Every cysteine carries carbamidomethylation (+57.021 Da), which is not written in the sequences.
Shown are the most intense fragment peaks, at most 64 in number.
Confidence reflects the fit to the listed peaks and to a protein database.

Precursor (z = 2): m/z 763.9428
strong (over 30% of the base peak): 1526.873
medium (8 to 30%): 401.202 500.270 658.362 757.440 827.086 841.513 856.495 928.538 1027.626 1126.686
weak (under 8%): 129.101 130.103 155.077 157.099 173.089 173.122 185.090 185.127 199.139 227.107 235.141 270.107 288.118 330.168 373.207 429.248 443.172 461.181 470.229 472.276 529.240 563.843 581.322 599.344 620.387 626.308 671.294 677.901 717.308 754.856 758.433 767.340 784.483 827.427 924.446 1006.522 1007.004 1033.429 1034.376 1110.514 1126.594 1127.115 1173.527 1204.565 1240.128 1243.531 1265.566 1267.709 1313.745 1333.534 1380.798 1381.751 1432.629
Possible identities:
- ATDLVVSGPGKLELK | 0.99
Mods: none
Monoisotopic mass: 1525.8716 Da
Backbone bonds with an ion: 9 of 14
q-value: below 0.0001
Residues the ladder does not order: A1-T2, P9-E13
Annotation: 784.483 y7 | 841.513 y8 | 928.538 y9 | 1027.626 y10 | 1126.686 y11 | 563.843 y11²⁺ | 620.387 y12²⁺ | 677.901 y13²⁺ | 173.089 b2 | 288.118 b3 | 401.202 b4 | 500.270 b5 | 599.344 b6 | 1267.709 b13 | 1380.798 b14 | 129.101 y1-H2O | 270.107 b3-H2O | 581.322 b6-H2O | 373.207 a4 | 472.276 a5 | 1526.873 prec | 330.168 int(TDL)

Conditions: The peptides come from proteins digested with trypsin. Tandem mass spectra were obtained on TripleTOF 6600+.